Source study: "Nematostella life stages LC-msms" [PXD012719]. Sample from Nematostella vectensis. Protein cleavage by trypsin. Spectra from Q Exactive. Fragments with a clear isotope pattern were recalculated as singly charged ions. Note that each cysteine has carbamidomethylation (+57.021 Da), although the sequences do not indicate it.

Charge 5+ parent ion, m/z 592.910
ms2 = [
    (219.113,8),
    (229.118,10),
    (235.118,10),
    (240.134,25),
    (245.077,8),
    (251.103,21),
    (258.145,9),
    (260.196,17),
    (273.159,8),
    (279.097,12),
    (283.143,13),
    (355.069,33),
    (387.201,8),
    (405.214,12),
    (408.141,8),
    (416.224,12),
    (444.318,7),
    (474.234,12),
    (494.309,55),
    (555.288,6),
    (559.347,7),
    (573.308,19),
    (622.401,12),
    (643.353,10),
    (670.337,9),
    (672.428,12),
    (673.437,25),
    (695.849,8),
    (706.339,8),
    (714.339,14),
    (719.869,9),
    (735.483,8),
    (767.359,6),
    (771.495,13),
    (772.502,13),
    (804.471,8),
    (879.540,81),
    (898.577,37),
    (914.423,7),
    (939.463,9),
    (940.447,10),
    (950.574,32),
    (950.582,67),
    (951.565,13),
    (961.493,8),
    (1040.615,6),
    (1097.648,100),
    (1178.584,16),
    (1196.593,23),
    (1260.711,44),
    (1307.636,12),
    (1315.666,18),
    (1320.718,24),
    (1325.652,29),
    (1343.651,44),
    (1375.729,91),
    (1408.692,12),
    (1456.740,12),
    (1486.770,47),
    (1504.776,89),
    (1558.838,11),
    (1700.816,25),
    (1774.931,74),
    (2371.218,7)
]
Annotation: 260.196 (y2+ +IK), 494.309 (y4+ +PH), 622.401 (y5+ +K), 735.483 (y6+ +L), 879.540 (y8+ +GS), 950.582 (y9+ +A), 1097.648 (y10+ +F), 1260.711 (y11+ +Y), 1375.729 (y12+ +D), 1504.776 (y13+ +E), 258.145 (b2+ +EK), 405.214 (b3+ +F), 706.339 (b6+ +SVD), 940.447 (b8+ +SF), 1196.593 (b10+ +KQ), 1343.651 (b11+ +F), 1456.740 (b12+ +L), 1700.816 (b14+ +ED), 1486.770 (y13-H2O+), 240.134 (b2-H2O+), 387.201 (b3-H2O+), 474.234 (b4-H2O+), 573.308 (b5-H2O+), 1178.584 (b10-H2O+), 1325.652 (b11-H2O+), 719.869 (b12-H2O++), 1315.666 (a11+), 219.113 (int FA), 235.118 (int PH), 245.077 (int ED), 251.103 (int DY-CO), 279.097 (int DY), 408.141 (int EDY)
Putative peptide: EKFSVDSFKQFLEDYFAGSLKPHIK (0.99)
Calculated monoisotopic mass: 2959.5120 Da; Intensity explained: 67%; Bond coverage: 16 of 24; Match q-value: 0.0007; Measured neutral mass: 2959.514 Da; Order not fixed by the main ion series: E1-K2, S4-D6, S7-F8, K9-Q10, G18-S19, P22-H23, I24-K25